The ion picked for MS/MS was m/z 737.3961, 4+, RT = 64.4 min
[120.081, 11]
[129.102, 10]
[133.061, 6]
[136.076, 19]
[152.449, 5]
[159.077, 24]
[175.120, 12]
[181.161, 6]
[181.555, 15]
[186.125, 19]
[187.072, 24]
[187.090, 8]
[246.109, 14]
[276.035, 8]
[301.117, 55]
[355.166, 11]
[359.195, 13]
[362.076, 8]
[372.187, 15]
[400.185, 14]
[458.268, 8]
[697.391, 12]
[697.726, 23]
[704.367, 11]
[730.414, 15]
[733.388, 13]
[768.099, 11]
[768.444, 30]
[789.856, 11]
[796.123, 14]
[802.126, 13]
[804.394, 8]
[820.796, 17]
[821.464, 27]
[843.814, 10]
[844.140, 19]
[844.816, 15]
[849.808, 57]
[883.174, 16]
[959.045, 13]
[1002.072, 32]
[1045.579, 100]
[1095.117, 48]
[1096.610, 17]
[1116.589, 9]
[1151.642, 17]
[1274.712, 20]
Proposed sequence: DANVSGTLVSSSTLEKKIEDLEKEVVR
Conf.: fairly confident
Mods: none
Molecular formula: C125H216N34O47
Calculated mass: 2945.5557 Da
Cleavages seen: 10 of 26
Fragment matches: 1045.58 is y18++; 849.81 is y23+++; 301.12 is b3; 1095.12 is y19++; 1002.07 is y17++; 159.08 is a2; 187.07 is b2; 697.73 is y18+++ isotope; 1151.64 is y20++; 820.80 is y22+++; 730.41 is y19+++; 400.19 is b4; 246.11 is int(SGT); 359.20 is int(SGTL); 697.39 is y18+++; 175.12 is y1; 768.10 is y20+++; 1116.59 is y9

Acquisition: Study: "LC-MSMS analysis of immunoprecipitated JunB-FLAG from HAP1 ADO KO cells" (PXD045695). The sample under study is from Homo sapiens. Digestion enzyme: trypsin. Acquired on Orbitrap Eclipse with HCD.